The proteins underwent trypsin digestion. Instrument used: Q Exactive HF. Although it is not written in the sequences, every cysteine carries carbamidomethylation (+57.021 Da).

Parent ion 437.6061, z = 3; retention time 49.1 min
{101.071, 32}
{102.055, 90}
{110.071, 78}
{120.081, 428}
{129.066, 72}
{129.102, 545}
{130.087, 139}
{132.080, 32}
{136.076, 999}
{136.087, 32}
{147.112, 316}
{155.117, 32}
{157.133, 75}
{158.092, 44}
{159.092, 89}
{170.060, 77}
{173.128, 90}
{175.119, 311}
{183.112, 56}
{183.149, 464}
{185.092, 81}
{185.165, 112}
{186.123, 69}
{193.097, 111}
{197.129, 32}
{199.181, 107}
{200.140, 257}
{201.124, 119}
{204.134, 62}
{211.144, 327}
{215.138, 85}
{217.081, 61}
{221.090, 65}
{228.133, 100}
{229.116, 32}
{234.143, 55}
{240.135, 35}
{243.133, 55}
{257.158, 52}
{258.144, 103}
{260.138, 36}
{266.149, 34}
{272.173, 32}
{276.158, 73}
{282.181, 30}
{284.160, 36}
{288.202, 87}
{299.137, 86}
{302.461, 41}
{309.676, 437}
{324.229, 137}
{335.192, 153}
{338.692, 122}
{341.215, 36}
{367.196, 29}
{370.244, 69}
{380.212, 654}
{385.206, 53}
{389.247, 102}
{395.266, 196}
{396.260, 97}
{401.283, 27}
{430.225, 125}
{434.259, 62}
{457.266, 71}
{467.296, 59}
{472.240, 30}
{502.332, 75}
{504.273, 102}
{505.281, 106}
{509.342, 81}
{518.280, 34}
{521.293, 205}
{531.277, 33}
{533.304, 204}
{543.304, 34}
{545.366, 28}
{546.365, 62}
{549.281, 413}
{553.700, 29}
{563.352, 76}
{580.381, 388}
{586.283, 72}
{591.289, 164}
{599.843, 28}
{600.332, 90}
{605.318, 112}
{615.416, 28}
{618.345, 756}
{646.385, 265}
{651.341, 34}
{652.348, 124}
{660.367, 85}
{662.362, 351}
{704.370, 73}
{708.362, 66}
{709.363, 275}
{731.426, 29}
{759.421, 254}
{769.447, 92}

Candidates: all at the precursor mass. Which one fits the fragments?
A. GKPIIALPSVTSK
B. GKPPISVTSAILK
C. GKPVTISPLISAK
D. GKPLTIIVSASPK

The answer is GKPIIALPSVTSK, option A. Count of matched b and y ions: 13 for A, 4 for B, 3 for C and 4 for D.

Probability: 99%
Fragment annotation: 129.102 = y1-H2O | 130.087 = y1-NH3 | 147.112 = y1 | 159.092 = y3-H2O++ | 186.123 = b2 | 234.143 = y2 | 266.149 = b3-NH3 | 282.181 = b6-NH3++ | 284.160 = internal PSV | 309.676 = y6++ | 324.229 = internal PII | 335.192 = y3 | 385.206 = internal PSVT | 395.266 = internal PIIA | 396.260 = b4 | 434.259 = y4 | 472.240 = internal PSVTS | 509.342 = b5 | 521.293 = y5 | 563.352 = y11++ | 580.381 = b6 | 600.332 = y6-H2O | 618.345 = y6 | 731.426 = y7